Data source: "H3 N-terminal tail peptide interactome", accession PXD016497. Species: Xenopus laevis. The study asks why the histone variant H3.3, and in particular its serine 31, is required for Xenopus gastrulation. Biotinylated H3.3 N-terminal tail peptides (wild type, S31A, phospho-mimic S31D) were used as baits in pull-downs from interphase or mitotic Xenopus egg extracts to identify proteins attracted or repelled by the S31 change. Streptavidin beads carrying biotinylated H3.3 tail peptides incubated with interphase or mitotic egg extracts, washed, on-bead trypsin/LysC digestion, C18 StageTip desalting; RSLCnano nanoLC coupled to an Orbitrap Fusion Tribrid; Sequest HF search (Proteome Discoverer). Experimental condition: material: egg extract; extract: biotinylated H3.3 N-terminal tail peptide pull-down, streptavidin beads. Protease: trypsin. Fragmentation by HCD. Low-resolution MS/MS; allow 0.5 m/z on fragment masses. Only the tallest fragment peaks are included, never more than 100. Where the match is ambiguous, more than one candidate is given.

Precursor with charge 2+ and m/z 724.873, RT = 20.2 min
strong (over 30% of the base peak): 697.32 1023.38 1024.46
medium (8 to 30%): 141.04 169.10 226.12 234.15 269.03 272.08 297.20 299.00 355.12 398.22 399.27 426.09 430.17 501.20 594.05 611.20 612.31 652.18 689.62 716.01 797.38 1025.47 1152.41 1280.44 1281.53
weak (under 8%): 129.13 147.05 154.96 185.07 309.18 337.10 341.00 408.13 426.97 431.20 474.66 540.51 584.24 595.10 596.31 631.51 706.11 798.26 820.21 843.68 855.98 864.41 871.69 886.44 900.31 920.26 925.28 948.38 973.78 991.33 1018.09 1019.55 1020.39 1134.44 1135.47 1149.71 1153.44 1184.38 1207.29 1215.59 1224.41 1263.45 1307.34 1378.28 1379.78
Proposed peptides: {"APGAEPEPAQAPVSK": 0.99}
Modifications: none
Calculated monoisotopic mass: 1447.7307 Da
Cleavages seen: 11 of 14
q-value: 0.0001
Assignments: y1-H2O = 129.13; a2 = 141.04; y1 = 147.05; b2 = 169.10; b3 = 226.12; y2 = 234.15; a4 = 269.03; b4 = 297.20; a5 = 398.22; b5-H2O = 408.13; b5 = 426.09; b5+i = 426.97; y4 = 430.17; y4+i = 431.20; y5 = 501.20; y6-H2O = 611.20; y12²⁺ or y6-NH3 = 612.31; b7 = 652.18; y14²⁺ = 689.62; parent-H2O²⁺ = 716.01; y8 = 797.38; y8+i = 798.26; b9 = 820.21; b10 = 948.38; a11 = 991.33; b11 = 1019.55; b11+i = 1020.39; y10 = 1023.38; y11-H2O = 1134.44; y11-NH3 = 1135.47; y11 = 1152.41; y11+i = 1153.44; b13 = 1215.59; y13-NH3 = 1263.45; y13 = 1280.44